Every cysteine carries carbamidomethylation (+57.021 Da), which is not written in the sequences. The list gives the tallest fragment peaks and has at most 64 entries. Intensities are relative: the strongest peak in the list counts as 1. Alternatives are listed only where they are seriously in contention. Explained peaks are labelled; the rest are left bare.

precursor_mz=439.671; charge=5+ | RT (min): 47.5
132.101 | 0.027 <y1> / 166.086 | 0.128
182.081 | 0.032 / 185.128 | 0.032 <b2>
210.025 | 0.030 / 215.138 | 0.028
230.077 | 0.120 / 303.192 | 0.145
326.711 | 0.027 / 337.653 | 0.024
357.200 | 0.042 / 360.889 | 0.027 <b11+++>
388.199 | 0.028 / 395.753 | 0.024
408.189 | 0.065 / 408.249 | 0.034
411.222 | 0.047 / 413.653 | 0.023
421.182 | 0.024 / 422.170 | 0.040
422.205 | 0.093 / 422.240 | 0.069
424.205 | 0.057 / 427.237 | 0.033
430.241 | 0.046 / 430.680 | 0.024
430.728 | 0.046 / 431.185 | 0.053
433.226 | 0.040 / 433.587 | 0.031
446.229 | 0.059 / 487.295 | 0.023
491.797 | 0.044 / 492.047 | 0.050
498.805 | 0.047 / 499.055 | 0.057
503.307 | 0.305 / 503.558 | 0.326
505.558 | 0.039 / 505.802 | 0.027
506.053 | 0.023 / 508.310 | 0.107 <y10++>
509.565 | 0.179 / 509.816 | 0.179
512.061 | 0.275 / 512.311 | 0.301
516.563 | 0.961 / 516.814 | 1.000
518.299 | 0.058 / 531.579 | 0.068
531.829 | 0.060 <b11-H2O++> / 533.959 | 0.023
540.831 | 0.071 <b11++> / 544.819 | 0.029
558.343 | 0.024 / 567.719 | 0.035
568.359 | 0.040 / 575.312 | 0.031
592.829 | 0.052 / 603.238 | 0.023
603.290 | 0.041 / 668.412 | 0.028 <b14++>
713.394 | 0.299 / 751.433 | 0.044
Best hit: ALEAVRKGALAVGVKGKDTVVL [about even]
Precursor neutral mass: 2193.319 Da

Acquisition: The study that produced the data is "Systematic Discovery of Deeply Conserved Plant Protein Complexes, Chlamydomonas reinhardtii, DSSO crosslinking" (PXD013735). The biological source of the sample is Chlamydomonas reinhardtii. Sample details: run type: fraction series; strain: UTEX 90; material: whole-cell native extract; treatment: DSSO crosslinking (0.5 mM, 1 hour); extract: size exclusion chromatography fraction of native extract; fraction: SEC fraction 15. Digestion of the proteins employed chymotrypsin. Instrument used: Orbitrap Fusion Lumos. Fragmentation used: CID.